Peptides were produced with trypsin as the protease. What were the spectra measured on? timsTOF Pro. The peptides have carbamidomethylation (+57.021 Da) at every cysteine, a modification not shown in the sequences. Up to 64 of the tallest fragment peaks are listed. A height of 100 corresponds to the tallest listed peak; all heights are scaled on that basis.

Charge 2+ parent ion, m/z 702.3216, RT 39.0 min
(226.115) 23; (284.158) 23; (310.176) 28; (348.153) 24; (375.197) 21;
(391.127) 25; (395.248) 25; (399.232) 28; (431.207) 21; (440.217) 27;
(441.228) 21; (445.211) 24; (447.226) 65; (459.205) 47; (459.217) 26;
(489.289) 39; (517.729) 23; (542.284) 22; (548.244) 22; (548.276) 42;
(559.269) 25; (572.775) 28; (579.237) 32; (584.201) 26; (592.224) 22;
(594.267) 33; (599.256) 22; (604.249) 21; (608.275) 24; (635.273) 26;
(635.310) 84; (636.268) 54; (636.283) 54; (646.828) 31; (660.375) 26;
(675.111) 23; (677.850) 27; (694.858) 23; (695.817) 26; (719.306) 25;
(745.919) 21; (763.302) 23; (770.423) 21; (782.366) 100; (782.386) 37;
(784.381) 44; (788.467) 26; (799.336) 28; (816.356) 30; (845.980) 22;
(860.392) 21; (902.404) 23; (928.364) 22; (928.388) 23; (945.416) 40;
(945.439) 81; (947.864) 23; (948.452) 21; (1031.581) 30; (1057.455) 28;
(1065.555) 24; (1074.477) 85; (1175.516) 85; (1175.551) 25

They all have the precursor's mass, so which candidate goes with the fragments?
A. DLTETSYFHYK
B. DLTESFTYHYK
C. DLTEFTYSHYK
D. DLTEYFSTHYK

Answer: D, DLTEYFSTHYK.

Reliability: confident, 99%
Peak assignments:
310.176 → y2+
431.207 → a4+
447.226 → y3+
459.205 → b4+
548.276 → y4+
604.249 → b5-H2O+
635.310 → y5+
782.386 → y6+
945.439 → y7+
1057.455 → y8-NH3+
1074.477 → y8+
1175.551 → y9+